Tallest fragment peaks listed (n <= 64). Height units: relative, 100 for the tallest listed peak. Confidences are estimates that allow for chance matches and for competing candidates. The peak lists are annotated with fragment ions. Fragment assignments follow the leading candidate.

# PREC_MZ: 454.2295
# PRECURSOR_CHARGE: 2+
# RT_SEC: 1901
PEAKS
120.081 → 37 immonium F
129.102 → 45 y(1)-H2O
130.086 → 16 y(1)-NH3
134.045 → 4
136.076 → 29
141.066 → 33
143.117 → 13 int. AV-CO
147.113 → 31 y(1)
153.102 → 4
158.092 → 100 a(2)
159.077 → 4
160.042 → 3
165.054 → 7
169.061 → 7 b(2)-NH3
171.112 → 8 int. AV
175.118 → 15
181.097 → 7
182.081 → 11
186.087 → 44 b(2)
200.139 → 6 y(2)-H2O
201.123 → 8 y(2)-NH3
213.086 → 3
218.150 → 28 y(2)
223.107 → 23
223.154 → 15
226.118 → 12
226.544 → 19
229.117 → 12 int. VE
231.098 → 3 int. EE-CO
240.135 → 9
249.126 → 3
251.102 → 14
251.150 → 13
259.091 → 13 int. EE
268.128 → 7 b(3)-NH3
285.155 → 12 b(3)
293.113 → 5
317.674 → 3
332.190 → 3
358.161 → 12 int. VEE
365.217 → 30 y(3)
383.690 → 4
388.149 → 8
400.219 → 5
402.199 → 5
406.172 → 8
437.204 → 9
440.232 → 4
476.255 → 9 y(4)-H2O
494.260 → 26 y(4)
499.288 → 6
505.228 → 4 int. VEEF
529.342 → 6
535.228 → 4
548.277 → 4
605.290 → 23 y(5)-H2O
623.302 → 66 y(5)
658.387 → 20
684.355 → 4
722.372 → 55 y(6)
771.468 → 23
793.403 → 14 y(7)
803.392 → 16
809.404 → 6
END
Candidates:
1. NAVEEFAK, probability 99%
Modifications: none
Elemental formula: C40H62N10O14
Bond coverage: 7 of 7
From protein: Carbohydrate ABC transporter permease (CBS1_09110, A0AAE5XDI3)
Position in protein: 328-335
Observed mass: 906.444 Da

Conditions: Sample organism: Fervidobacterium changbaicum. Conditions of this sample: strain: CBS-1; genome: CP026721. Digested with trypsin. The peptides were measured on Orbitrap Exploris 480.